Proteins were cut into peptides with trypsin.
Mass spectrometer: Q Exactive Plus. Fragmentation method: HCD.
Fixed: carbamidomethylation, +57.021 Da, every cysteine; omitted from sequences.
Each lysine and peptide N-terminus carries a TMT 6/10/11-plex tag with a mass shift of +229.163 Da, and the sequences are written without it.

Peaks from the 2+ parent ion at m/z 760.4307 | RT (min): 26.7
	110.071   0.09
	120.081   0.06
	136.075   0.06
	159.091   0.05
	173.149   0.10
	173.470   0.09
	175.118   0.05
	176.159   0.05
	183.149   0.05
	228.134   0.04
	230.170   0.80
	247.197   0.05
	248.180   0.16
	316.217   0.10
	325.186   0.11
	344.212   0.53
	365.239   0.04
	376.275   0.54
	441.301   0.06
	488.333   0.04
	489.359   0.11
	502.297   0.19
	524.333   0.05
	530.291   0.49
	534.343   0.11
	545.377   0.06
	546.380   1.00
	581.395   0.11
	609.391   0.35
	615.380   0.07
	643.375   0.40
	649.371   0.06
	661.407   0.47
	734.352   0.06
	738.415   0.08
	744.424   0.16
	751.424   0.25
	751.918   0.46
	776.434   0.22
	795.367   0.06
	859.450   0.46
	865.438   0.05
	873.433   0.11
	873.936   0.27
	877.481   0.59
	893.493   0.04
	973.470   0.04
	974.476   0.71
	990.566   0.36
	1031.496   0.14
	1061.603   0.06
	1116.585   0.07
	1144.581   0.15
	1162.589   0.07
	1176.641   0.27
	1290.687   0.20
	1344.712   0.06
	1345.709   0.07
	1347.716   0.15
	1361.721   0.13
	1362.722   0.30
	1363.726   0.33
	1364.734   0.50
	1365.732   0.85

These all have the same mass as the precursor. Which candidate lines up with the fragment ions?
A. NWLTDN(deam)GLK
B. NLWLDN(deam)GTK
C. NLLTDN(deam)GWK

A, that is, NWLTDN(deam)GLK. Series b and y, matched ions: 16 for A, 9 for B and 4 for C.

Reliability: high
Peak annotations: y3 = 546.380, intact tag = 230.170, b6 = 974.476, y6 = 877.481, y1 = 376.275, b1 = 344.212, b2 = 530.291, y4 = 661.407, b5 = 859.450, precursor-NH3^2+ = 751.918, b3 = 643.375, y7 = 990.566, y8 = 1176.641, precursor-H2O^2+ = 751.424, y5 = 776.434, a2 = 502.297, b4 = 744.424, b8 = 1144.581, b7 = 1031.496, y2 = 489.359, a1 = 316.217, a8 = 1116.585, a3 = 615.380, immonium W = 159.091